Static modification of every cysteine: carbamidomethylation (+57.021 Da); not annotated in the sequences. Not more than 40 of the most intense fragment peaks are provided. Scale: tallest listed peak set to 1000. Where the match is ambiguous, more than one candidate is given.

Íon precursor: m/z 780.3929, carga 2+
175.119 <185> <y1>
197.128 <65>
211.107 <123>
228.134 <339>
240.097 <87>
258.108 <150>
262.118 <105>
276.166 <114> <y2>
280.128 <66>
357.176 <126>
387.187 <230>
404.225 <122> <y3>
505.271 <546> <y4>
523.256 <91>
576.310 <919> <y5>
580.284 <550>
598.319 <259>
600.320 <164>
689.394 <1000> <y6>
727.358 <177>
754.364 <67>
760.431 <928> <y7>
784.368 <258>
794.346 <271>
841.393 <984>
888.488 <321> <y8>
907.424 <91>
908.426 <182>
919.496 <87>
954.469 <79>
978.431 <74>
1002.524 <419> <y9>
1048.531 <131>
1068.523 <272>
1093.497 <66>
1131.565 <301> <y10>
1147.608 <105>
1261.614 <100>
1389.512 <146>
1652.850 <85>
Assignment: LWEENQALATQTR
Posterior probability: 0.99
Alternative assignments: none
Mass error: -1.7 ppm; Intensity explained: 47%; Bond coverage: 10 of 12; Species: Homo sapiens; Peptide ends: one end was not made by the enzyme

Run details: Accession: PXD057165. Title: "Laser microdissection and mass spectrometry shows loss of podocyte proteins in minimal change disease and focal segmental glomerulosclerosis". Species sampled: Homo sapiens. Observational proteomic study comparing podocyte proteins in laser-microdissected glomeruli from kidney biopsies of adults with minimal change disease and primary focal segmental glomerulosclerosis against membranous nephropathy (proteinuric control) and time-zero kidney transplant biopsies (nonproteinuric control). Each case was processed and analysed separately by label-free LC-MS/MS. Experimental condition: material: kidney glomeruli (laser-microdissected, FFPE biopsy); clinical group: membranous nephropathy. Protease used: trypsin. MS/MS acquired on Q Exactive.